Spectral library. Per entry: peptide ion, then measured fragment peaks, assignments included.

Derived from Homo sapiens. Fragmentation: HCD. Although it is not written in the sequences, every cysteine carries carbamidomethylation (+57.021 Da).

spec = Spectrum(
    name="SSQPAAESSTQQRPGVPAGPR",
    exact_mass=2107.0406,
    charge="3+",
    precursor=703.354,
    mz_values=np.array([129.066, 141.102, 147.076, 157.061, 169.097, 175.071, 201.087, 208.108, 238.082, 240.133, 252.133, 272.125, 285.119, 303.130, 323.171, 351.166, 369.176, 480.257, 497.283, 517.799, 602.646, 632.348, 639.329, 639.663, 675.864, 719.382, 750.425, 774.895, 783.904, 801.412, 819.421, 854.939, 894.463, 894.957, 903.466, 958.984, 959.487, 1056.509, 1309.662]),
    intensity_values=np.array([0.043, 0.046, 0.028, 0.048, 0.078, 0.029, 0.023, 0.029, 0.024, 0.041, 0.022, 0.010, 0.061, 0.018, 0.026, 0.025, 0.035, 0.022, 0.076, 0.019, 0.098, 0.047, 0.089, 0.123, 0.096, 0.317, 0.139, 0.051, 0.147, 0.010, 0.224, 0.160, 0.020, 0.051, 1.000, 0.034, 0.047, 0.023, 0.012]),
    annotation=["int. AG", "int. PA-CO", "a2", "b2-H2O", "int. PA", "b2", "int. AE", "", "", "int. PAA", "", "int. AAE", "b3-H2O", "b3", "int. PAGP", "", "int. PAAE", "y5-NH3", "y5", "y10²⁺", "y18³⁺", "y12²⁺", "", "", "y13²⁺", "y14²⁺", "y8", "y15-H2O²⁺", "y15²⁺", "", "y16²⁺", "y17²⁺", "y18-H2O²⁺", "y18-NH3²⁺", "y18²⁺", "y19-NH3²⁺", "y19-NH3²⁺ M+1", "", ""]
)
Certainty: firm

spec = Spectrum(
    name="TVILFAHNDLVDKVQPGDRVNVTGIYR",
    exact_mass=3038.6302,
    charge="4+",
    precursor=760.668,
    mz_values=np.array([110.071, 120.081, 129.102, 136.075, 173.129, 175.119, 185.165, 201.123, 209.104, 226.119, 227.176, 314.206, 356.171, 427.294, 444.214, 464.169, 470.206, 539.312, 568.317, 654.092, 654.345, 655.366, 673.863, 682.365, 682.614, 710.637, 710.885, 727.360, 729.371, 735.902, 737.896, 753.391, 783.934, 787.423, 799.085, 799.742, 811.414, 822.763, 830.425, 851.467, 871.793, 871.971, 908.989, 909.489, 941.831, 942.531, 947.195, 947.518, 958.523, 1015.559, 1072.575, 1073.084, 1129.377, 1129.607, 1130.095, 1138.599, 1339.750, 1895.242, 1908.919, 2052.604, 2741.467]),
    intensity_values=np.array([0.068, 0.045, 0.175, 0.048, 0.758, 0.062, 0.046, 0.561, 0.033, 0.038, 0.056, 0.358, 0.042, 0.057, 0.048, 0.048, 0.044, 0.249, 0.236, 0.067, 0.092, 0.058, 0.747, 0.047, 0.202, 0.320, 0.438, 0.057, 0.091, 0.075, 0.414, 0.088, 0.068, 0.282, 0.396, 0.308, 0.203, 0.447, 0.066, 0.314, 0.490, 0.066, 0.211, 0.754, 0.086, 0.070, 0.296, 1.000, 0.264, 0.086, 0.079, 0.195, 0.062, 0.169, 0.218, 0.076, 0.066, 0.063, 0.055, 0.060, 0.063]),
    annotation=["Imm-H", "Imm-F", "", "Imm-Y", "a2", "y1", "", "b2", "int. AH", "int. QP", "int. IL", "b3", "int. FAH", "b4", "", "", "", "y9²⁺", "", "", "", "", "y12²⁺", "y24⁴⁺", "", "y25⁴⁺", "y25⁴⁺ M+1", "", "y13-NH3²⁺", "", "y13²⁺", "y20³⁺", "", "y14²⁺", "y21³⁺", "", "", "y22³⁺", "", "y15²⁺", "y23³⁺", "", "y16²⁺", "y24³⁺", "", "", "y25³⁺", "", "y17²⁺", "", "y19²⁺", "y19²⁺ M+1", "", "y20²⁺", "", "", "", "", "", "", ""]
)
Certainty: firm